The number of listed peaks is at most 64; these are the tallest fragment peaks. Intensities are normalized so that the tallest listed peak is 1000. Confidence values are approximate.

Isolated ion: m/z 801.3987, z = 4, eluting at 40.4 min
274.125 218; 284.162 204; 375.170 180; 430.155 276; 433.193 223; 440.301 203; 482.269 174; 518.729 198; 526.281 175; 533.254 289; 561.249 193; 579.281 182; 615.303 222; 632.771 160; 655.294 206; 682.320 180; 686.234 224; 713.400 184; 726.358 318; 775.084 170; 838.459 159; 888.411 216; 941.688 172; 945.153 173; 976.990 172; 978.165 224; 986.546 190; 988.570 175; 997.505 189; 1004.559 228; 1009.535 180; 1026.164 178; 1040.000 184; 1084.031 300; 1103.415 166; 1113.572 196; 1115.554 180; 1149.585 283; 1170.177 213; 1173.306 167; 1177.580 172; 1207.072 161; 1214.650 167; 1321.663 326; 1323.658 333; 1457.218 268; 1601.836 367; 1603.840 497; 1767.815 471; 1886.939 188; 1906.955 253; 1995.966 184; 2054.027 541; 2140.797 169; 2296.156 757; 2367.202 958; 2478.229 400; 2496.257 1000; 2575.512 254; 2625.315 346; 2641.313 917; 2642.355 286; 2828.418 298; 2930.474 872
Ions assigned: 986.546 is y8, 1214.650 is y10, 976.990 is y17++, 2054.027 is y18, 2296.156 is y20, 2367.202 is y21, 2642.355 is y23, 1321.663 is y23++, 2828.418 is y24, 274.125 is b2, 375.170 is b3, 561.249 is b4, 2478.229 is y22-NH3, 2625.315 is y23-NH3, 533.254 is a4
Top hit: IC(cam)TWFQAELTSVHSQAELDFLSHNLQK (probable, 90%)
Mods: carbamidomethylation on C2
Formula: C143H216N38O44S
Theoretical neutral mass: 3201.5553 Da
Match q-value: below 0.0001
Source protein: C-type mannose receptor 2 (MRC2, Q9UBG0)
Location: 852-878
Taxon: Homo sapiens
Order taken from the database: I1-C2, F5-Q6, E8-L9, S11-E17, L18-D19, F20-K27

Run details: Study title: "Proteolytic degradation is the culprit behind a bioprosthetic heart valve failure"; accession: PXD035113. The sample originates from Homo sapiens. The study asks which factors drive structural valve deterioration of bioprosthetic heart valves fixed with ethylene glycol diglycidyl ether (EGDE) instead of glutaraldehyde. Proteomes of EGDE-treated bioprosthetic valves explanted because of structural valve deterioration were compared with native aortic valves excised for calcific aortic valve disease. The peptides result from digestion with trypsin. Mass spectrometer: maXis.